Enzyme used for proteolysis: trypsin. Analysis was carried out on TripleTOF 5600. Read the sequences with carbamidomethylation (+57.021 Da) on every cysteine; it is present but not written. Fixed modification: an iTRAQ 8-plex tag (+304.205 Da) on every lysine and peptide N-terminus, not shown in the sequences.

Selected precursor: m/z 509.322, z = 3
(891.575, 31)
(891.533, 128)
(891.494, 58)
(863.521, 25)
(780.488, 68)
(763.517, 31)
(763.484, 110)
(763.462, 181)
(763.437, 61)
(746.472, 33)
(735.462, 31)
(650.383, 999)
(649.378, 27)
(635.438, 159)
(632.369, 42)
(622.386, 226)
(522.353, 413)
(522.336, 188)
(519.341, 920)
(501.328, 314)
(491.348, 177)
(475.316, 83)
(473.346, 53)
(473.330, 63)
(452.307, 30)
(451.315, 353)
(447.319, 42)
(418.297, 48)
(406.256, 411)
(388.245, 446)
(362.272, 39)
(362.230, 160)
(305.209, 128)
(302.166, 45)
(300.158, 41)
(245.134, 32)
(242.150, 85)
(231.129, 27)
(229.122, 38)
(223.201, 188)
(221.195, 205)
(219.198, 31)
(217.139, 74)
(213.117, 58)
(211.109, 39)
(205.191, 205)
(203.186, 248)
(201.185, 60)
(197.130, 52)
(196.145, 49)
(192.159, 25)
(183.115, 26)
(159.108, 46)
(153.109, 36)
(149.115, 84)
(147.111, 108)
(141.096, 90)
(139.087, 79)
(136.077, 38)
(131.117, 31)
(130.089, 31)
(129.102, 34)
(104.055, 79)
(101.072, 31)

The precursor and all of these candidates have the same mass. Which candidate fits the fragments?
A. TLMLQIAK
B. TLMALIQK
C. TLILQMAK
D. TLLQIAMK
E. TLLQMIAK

A. The b and y ion matches total 9 for A, 4 for B, 4 for C, 3 for D and 6 for E.

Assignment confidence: 0.99
Ion assignments: 101.072 -> imm. Q | 104.055 -> imm. M | 242.150 -> internal LQ | 305.209 -> tag ion | 406.256 -> b1 | 451.315 -> y1 | 491.348 -> a2 | 501.328 -> b2-H2O | 519.341 -> b2 | 522.353 -> y2 | 622.386 -> a3 | 632.369 -> b3-H2O | 635.438 -> y3 | 650.383 -> b3 | 746.472 -> y4-NH3 | 763.462 -> b4 | 763.484 -> y4 | 863.521 -> a5 | 891.533 -> b5